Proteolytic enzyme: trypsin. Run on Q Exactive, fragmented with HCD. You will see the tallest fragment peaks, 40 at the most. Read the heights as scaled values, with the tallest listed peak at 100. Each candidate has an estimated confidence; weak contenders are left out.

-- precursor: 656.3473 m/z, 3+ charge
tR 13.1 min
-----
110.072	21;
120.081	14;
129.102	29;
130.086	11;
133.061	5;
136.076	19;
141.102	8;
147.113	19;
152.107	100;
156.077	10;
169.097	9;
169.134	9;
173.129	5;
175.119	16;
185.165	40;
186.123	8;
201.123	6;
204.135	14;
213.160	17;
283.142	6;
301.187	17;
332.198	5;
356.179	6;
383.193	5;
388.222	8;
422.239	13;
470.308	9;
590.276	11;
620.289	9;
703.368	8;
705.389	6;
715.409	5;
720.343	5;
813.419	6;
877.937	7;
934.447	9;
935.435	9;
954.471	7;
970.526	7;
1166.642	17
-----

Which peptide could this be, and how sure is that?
{"LVEC[+57.0215]NGKPVAK[+68.0262]LSDSPGK": "99%"}

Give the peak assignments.
y1-H2O at 129.102, y1-NH3 at 130.086, y1 at 147.113, a2 at 185.165, y2-H2O at 186.123, y2 at 204.135, b2 at 213.160, y3 at 301.187, y4 at 388.222, y6 at 590.276, y7 at 703.368, y15++ at 813.419, y16++ at 877.937, y9 at 970.526, y11 at 1166.642

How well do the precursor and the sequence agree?
Since the calculated m/z is 656.3471, the error works out to +0.4 ppm.